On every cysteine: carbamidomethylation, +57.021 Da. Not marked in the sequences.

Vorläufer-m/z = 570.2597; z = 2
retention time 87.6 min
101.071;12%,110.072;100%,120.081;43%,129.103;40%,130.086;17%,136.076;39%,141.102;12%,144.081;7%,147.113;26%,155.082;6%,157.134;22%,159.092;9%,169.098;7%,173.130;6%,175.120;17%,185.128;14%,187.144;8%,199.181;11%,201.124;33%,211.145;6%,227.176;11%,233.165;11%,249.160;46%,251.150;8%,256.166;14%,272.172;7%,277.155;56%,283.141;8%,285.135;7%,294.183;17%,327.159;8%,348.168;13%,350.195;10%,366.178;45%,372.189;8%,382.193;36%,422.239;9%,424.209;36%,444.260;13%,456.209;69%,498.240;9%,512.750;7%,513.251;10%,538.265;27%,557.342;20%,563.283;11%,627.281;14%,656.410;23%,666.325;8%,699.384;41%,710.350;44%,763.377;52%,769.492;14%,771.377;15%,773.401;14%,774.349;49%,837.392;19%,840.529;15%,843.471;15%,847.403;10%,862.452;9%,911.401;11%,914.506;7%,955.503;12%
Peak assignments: y1 +K 147.113 | y2 +F 294.183 | y4 +GM(+15.99) 498.240 | y5 +E 627.281 | y6 +F 774.349 | y7 +H 911.401 | y7++ 456.209 | y8++ +L 512.750 | b3 +DLH 366.178 | b4 +F 513.251 | y1-H2O 129.103 | y1-NH3 130.086 | y2-NH3 277.155 | y5-CH4SO 563.283 | y6-CH4SO 710.350 | y7-CH4SO++ 424.209 | b3-H2O 348.168 | a2 201.124 | precursor-CH4SO++ 538.265 | immonium H 110.072 | immonium F 120.081
Plausible peptides:
- DLHFEGM(+15.99)FK (prob. 90%)
PTMs: oxidation on M7
Calculated mass: 1138.5117 Da
Error: -6.0 ppm
Matched intensity: 51%
Backbone bonds with an ion: 7 of 8
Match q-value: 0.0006

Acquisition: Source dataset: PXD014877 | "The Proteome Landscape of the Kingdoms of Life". Sample details: organism: Gallus gallus; fraction: high-pH fraction 7. Digestion was done with trypsin. Spectra were acquired by HCD fragmentation; the instrument was Q Exactive.